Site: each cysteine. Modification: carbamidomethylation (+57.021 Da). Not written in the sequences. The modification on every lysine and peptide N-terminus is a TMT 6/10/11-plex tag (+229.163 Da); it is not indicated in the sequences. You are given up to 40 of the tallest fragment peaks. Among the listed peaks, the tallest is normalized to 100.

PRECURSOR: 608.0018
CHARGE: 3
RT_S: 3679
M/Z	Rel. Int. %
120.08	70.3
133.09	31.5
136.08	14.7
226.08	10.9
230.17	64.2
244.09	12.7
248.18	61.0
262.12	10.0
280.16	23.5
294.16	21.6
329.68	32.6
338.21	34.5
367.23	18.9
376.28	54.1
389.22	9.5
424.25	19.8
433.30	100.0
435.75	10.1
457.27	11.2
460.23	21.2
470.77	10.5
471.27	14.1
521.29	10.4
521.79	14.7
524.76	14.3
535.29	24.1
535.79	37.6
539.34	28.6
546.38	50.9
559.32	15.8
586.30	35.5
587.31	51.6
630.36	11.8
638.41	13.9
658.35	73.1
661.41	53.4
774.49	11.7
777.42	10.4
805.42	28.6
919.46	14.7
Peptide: HGYAFNELDLGK 99%
PTMs: only the fixed ones
Theoretical neutral mass: 1820.9827 Da
Intensity explained: 68%
Cleavages seen: 11 of 11
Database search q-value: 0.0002
Explained peaks:
* 376.28 = y1
* 433.30 = y2
* 546.38 = y3
* 661.41 = y4
* 774.49 = y5
* 367.23 = b1
* 424.25 = b2
* 587.31 = b3
* 294.16 = b3²⁺
* 658.35 = b4
* 329.68 = b4²⁺
* 805.42 = b5
* 919.46 = b6
* 460.23 = b6²⁺
* 524.76 = b7²⁺
* 559.32 = a3
* 630.36 = a4
* 777.42 = a5
* 226.08 = internal-NE-H2O
* 244.09 = internal-NE
* 262.12 = internal-FN
* 120.08 = immonium F
* 136.08 = immonium Y
* 230.17 = cleaved tag

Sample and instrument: The enzyme used for digestion was trypsin.